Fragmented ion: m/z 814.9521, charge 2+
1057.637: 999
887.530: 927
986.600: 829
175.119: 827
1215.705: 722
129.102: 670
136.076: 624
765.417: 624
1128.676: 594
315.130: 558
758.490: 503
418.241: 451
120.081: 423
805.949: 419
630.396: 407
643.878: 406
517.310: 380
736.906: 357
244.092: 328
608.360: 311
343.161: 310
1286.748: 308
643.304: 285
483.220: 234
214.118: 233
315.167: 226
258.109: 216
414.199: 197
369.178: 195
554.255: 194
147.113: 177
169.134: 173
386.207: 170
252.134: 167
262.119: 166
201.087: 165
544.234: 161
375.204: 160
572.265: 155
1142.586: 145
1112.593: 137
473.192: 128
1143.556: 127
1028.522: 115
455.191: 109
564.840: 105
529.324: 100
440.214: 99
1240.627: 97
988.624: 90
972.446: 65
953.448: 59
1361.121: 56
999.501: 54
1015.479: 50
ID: VGGEASAAVEKLVSGVR
Probability correct: 99%
Mods: none
Calculated mass: 1627.8893 Da
Precursor error: +0.2 ppm
Share of listed intensity explained: 78%
Bond coverage: 14 of 16
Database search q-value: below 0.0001
Organism: Mus musculus
Neutral mass: 1627.890 Da
Annotation:
| m/z | ion |
|---|---|
| 175.119 | y1 |
| 418.241 | y4 |
| 517.310 | y5 |
| 630.396 | y6 |
| 758.490 | y7 |
| 887.530 | y8 |
| 986.600 | y9 |
| 1057.637 | y10 |
| 529.324 | y10^2 |
| 1128.676 | y11 |
| 564.840 | y11^2 |
| 1215.705 | y12 |
| 608.360 | y12^2 |
| 1286.748 | y13 |
| 643.878 | y13^2 |
| 736.906 | y15^2 |
| 765.417 | y16^2 |
| 214.118 | b3 |
| 343.161 | b4 |
| 414.199 | b5 |
| 572.265 | b7 |
| 643.304 | b8 |
| 1112.593 | b12 |
| 483.220 | b6-H2O |
| 554.255 | b7-H2O |
| 129.102 | a2 |
| 315.167 | a4 |
| 805.949 | p-H2O^2 |
| 201.087 | internal EA |
| 244.092 | internal GGE |
| 258.109 | internal GEA |
| 315.130 | internal GGEA |

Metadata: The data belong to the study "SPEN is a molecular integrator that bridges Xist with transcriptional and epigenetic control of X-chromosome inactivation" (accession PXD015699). Organism: Mus musculus. Sample details: material: nuclear extract; extract: GFP-trap immunoprecipitate. Digested with trypsin. How were the spectra acquired? On Q Exactive HF-X, using HCD.